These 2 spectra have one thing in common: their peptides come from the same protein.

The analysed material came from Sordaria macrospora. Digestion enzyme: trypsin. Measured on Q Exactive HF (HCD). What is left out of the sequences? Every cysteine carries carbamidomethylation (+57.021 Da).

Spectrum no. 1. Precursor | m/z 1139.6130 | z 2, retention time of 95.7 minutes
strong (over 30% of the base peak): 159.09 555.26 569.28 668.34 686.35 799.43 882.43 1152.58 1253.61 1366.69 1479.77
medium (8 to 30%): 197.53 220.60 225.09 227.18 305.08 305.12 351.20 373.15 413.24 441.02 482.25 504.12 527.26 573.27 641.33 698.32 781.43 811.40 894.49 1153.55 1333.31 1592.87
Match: ISWADLLLLTGNVALESMGFK, probability 99%
Peak assignments:
351.20: y3
482.25: y4
569.28: y5
698.32: y6
811.40: y7
882.43: y8
1152.58: y11
1253.61: y12
1366.69: y13
1479.77: y14
1592.87: y15
573.27: b5
686.35: b6
799.43: b7
555.26: b5-H2O
668.34: b6-H2O
781.43: b7-H2O
894.49: b8-H2O
227.18: int(LL)
373.15: int(WAD)
413.24: int(ADLL)
159.09: imm(W)

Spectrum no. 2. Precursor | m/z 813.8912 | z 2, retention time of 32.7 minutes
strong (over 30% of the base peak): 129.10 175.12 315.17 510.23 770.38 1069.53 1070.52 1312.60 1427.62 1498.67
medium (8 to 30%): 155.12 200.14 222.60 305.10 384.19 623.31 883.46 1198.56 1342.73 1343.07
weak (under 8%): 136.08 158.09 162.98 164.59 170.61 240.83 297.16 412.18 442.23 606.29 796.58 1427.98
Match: KADNEGELFIGYDR, probability 99%
Peak assignments:
175.12: y1
510.23: y4
623.31: y5
770.38: y6
883.46: y7
442.23: y7++
1069.53: y9
1198.56: y10
1312.60: y11
1427.62: y12
1498.67: y13
200.14: b2
315.17: b3
158.09: y1-NH3
606.29: y5-NH3
297.16: b3-H2O
412.18: b4-NH3
136.08: imm(Y)

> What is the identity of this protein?
Catalase-peroxidase (katG, A0A8S8ZXI8).

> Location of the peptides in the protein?
ISWADLLLLTGNVALESMGFK (142-162), KADNEGELFIGYDR (634-647).

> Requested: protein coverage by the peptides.
35 of 716 residues, which is 5%.